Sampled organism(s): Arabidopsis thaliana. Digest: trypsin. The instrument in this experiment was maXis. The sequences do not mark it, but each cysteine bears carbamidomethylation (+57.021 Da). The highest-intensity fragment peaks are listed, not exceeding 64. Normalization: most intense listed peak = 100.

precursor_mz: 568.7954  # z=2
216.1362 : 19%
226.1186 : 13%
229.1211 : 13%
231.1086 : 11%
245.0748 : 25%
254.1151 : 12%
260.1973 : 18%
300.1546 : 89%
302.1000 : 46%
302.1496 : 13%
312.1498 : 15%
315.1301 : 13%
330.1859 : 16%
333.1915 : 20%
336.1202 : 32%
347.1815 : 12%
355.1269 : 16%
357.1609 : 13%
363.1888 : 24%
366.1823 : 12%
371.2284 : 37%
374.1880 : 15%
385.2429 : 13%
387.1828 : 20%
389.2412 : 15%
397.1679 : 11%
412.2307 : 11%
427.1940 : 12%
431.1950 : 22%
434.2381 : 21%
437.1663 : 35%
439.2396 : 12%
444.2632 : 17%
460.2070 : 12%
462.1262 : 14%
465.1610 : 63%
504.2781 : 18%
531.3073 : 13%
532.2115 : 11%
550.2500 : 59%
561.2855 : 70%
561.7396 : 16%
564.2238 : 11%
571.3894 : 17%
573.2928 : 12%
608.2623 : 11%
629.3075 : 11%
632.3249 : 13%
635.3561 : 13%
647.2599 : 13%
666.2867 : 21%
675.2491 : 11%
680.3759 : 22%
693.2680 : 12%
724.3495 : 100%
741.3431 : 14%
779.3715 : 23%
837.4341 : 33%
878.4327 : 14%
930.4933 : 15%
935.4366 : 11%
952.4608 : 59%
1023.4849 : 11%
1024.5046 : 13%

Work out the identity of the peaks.
260.1973 → y2 +IK
389.2412 → y3 +E
561.2855 → y5 +GD
724.3495 → y6 +Y
837.4341 → y7 +L
952.4608 → y8 +D
300.1546 → b3 +LAD
371.2284 → y3-H2O
935.4366 → y8-NH3
302.1000 → internal-GDE
336.1202 → internal-YGD
465.1610 → internal-YGDE

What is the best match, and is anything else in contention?
LADLYGDEIK (confidence 0.99)

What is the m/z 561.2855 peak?
The signal at m/z 561.2855 is annotated y5: the last 5 residues (GDEIK), charge 1+.

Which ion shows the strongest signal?
The ion at m/z 724.3495 is y6, corresponding to the last 6 residues (YGDEIK), charge 1+.

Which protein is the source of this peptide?
DNA helicase (C24_LOCUS7248, A0A5S9WWT1), residues 420 to 429; it is shared, with other genes numbering 3.

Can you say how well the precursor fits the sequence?
Theoretical m/z = 568.7953, thus error = +0.1 ppm.